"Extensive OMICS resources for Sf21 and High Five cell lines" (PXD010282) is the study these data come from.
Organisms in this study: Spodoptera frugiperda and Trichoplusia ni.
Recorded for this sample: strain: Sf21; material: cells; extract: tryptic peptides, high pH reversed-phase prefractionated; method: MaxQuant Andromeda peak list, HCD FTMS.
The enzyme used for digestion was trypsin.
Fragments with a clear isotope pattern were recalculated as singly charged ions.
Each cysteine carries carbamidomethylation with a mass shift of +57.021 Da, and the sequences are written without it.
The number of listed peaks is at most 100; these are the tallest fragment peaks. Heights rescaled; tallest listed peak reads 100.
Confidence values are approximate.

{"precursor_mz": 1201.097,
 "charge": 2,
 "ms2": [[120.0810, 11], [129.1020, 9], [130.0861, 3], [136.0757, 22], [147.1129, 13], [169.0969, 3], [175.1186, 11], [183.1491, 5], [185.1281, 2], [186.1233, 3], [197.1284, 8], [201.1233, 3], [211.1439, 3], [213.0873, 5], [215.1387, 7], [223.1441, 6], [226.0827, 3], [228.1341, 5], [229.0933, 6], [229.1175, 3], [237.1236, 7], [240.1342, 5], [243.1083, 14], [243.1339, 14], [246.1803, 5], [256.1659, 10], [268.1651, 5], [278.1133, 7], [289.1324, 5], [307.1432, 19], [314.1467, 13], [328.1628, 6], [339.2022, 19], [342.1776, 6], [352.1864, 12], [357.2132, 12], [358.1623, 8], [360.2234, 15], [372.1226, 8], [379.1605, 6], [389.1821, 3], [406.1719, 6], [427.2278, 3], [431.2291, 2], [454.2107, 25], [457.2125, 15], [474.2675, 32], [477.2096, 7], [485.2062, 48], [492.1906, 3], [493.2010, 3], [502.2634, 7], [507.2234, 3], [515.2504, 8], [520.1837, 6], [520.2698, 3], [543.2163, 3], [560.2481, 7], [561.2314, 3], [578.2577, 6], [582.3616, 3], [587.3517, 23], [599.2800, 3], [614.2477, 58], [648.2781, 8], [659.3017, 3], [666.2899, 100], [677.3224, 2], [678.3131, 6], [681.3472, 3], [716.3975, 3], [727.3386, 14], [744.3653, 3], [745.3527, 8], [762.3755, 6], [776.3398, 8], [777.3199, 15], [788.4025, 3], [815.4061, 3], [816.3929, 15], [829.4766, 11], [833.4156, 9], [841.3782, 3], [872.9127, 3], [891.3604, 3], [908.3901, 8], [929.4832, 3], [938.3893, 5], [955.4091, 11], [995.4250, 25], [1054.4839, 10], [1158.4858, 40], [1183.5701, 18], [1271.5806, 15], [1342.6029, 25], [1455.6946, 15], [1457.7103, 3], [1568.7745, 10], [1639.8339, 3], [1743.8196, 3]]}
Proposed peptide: AAITYNQAILAIYSNQPDFCK
Probability: 99%
Modified residues: only the fixed ones
Share of listed intensity explained: 55%
Observed mass: 2400.179 Da
Residues whose order the peaks leave open: A1-I3, N6-Q7, N15-Q16, P17-D18
Interpreted peaks:
120.0810 → imm F
129.1020 → y1-H2O
130.0861 → y1-NH3
136.0757 → imm Y
147.1129 → y1
185.1281 → AI internal
197.1284 → IT-H2O internal
213.0873 → PD internal
215.1387 → IT internal
243.1083 → NQ internal
256.1659 → b3
278.1133 → YN internal
289.1324 → y2-H2O
307.1432 → y2
314.1467 → NQA internal
339.2022 → b4-H2O
357.2132 → b4
379.1605 → TYN internal
406.1719 → YNQ internal
427.2278 → NQAI internal
454.2107 → y3
477.2096 → YNQA internal
493.2010 → YSNQ internal
502.2634 → b5-H2O
507.2234 → TYNQ internal
520.1837 → PDFC internal
520.2698 → b5
648.2781 → y5-H2O
666.2899 → y5
744.3653 → b7-H2O
745.3527 → b7-NH3
762.3755 → b7
776.3398 → y6-H2O
777.3199 → y6-NH3
815.4061 → b8-H2O
816.3929 → b8-NH3
833.4156 → b8
891.3604 → y7-NH3
908.3901 → y7
995.4250 → y8
1158.4858 → y9
1271.5806 → y10
1342.6029 → y11
1455.6946 → y12
1568.7745 → y13